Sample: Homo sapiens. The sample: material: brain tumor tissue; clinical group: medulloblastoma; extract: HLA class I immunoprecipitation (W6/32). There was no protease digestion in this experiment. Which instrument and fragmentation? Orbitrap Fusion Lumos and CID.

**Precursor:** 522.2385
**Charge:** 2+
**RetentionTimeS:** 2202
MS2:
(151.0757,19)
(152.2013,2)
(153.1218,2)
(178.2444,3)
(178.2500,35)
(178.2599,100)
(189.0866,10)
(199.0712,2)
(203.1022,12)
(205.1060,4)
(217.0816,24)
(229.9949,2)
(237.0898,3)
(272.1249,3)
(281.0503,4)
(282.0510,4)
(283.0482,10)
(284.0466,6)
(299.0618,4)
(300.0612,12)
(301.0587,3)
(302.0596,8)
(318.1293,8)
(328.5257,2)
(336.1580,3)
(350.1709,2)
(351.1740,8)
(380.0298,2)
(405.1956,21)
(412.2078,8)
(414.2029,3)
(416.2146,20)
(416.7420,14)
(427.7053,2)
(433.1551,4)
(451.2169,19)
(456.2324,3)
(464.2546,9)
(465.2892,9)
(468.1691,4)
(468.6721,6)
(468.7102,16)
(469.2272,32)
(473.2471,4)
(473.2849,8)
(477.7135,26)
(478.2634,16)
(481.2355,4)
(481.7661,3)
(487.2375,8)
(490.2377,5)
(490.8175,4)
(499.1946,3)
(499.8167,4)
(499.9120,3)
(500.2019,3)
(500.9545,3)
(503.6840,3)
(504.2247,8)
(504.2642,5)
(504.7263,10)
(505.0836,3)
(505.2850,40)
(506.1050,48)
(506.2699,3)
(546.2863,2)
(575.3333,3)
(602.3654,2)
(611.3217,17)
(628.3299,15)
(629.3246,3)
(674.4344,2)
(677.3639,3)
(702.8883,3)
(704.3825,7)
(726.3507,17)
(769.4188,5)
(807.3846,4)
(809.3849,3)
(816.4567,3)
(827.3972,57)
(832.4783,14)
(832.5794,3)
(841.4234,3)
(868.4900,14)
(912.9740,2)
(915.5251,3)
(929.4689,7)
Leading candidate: SETDFKVM[Oxidation]A
Match probability: 99%
Other candidates: none close
Theoretical neutral mass: 1042.4641 Da
Backbone bonds with an ion: 7 of 8
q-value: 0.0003
Organism: Homo sapiens
Precursor neutral mass: 1042.462 Da
Residues whose order the peaks leave open: S1-E2
Ions assigned: 827.3972 y(7), 477.7135 b(8)²⁺, 217.0816 b(2), 405.1956 y(7)-H2O²⁺, 611.3217 y(5), 726.3507 y(6), 468.7102 b(8)-H2O²⁺, 189.0866 a(2), 464.2546 y(4), 318.1293 b(3), 490.2377 parent-CH4SO²⁺, 807.3846 b(7), 433.1551 b(4), 237.0898 y(2), 809.3849 y(7)-H2O, 336.1580 y(3), 414.2029 y(7)²⁺, 199.0712 b(2)-H2O